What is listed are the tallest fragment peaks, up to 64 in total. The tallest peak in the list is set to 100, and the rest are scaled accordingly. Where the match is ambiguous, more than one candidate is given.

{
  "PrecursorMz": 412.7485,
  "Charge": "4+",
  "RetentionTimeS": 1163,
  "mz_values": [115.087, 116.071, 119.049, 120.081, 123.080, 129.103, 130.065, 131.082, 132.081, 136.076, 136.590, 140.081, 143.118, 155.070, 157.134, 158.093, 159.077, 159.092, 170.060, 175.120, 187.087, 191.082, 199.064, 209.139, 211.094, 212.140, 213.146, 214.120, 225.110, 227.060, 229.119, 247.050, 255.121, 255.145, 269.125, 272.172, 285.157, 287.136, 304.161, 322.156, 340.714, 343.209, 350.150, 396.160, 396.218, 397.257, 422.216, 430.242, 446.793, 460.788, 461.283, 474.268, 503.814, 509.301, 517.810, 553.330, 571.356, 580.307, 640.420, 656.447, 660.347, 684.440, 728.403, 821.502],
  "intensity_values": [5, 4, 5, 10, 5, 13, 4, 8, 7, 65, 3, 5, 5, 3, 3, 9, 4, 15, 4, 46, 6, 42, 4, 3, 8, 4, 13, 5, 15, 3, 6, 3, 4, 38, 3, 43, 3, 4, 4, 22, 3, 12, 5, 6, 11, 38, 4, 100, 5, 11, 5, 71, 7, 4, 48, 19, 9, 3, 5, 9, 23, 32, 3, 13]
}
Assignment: ISRLTLHVNALSAPR
How sure: secure, 99%
Mods: none; Molecular formula: C72H126N24O20; Precursor mass error: +4.2 ppm; Explained intensity: 47%; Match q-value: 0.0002; Protein: Small ribosomal subunit protein bS20 (rpsT, A0A0K2GK23); Protein's organism: Nitrospira moscoviensis; Neutral mass: 1646.965 Da; Order taken from the database: I1-T5
Assigned peaks: 175.12 y1, 272.17 y2, 136.59 y2++, 343.21 y3, 430.24 y4, 728.40 y7, 571.36 b5, 684.44 b6, 821.50 b7, 460.79 b8++, 517.81 b9++, 553.33 b10++, 158.09 y1-NH3, 255.15 y2-NH3, 509.30 b9-NH3++, 656.45 a6, 131.08 int SA-CO, 159.08 int SA, 214.12 int VN, 285.16 int VNA, 422.22 int HVNA

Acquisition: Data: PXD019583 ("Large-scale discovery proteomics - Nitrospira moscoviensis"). The sample comes from Nitrospira moscoviensis. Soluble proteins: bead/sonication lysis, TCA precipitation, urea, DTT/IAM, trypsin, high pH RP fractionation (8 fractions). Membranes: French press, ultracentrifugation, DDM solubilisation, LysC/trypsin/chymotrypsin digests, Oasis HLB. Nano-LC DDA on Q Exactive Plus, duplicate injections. The sample: strain: M-1; genome: NZ_CP011801.1; material: cells; medium: NOB mineral salts medium with nitrite; setting: membrane bioreactor, steady state; extract: membrane protein fraction (DDM solubilised). Protease: trypsin.